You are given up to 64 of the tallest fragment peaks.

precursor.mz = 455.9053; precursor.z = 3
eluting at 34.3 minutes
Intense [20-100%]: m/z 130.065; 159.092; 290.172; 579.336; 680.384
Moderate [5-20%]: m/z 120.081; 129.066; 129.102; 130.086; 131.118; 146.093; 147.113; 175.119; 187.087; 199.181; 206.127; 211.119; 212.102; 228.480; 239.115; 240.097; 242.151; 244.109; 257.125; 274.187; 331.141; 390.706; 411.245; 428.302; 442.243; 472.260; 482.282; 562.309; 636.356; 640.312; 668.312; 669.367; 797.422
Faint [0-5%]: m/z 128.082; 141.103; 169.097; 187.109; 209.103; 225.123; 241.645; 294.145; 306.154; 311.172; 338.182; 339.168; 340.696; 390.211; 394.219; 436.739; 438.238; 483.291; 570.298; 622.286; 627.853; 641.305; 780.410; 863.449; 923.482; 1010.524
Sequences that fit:
  QQVSGWTPAHVR (0.99)
Molecular formula: C60H92N20O17 | Precursor error: -0.6 ppm | Intensity explained: 56% | Protein match: Ribonuclease P protein subunit p38 (RPP38, P78345) | Position in protein: 99-110 | Taxon: Homo sapiens | Neutral mass: 1364.694 Da | Stretches of unproven order: G5-W6
Peak assignments: 141.103 = int(PA-CO); 159.092 = immonium W; 169.097 = int(PA); 175.119 = y1+; 187.109 = int(VS); 206.127 = y3++; 209.103 = int(AH); 239.115 = b2-H2O+; 240.097 = b2-NH3+; 241.645 = y4++; 244.109 = int(GW); 257.125 = b2+; 274.187 = y2+; 290.172 = y5++; 306.154 = int(PAH); 331.141 = int(SGW); 338.182 = b3-H2O+; 339.168 = b3-NH3+; 340.696 = y6++; 394.219 = y3-NH3+; 411.245 = y3+; 482.282 = y4+; 562.309 = y5-NH3+; 579.336 = y5+; 668.312 = b6-H2O+; 680.384 = y6+; 923.482 = y8+; 1010.524 = y9+

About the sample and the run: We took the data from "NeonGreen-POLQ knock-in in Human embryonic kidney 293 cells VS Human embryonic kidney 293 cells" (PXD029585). Organism of origin: Homo sapiens. Sample details: strain: HEK-293T; material: nuclear extract; extract: mNeonGreen-Trap immunoprecipitation. Protein digestion was performed with trypsin. The mass spectrometer used was Orbitrap Exploris 480, with HCD as the fragmentation method.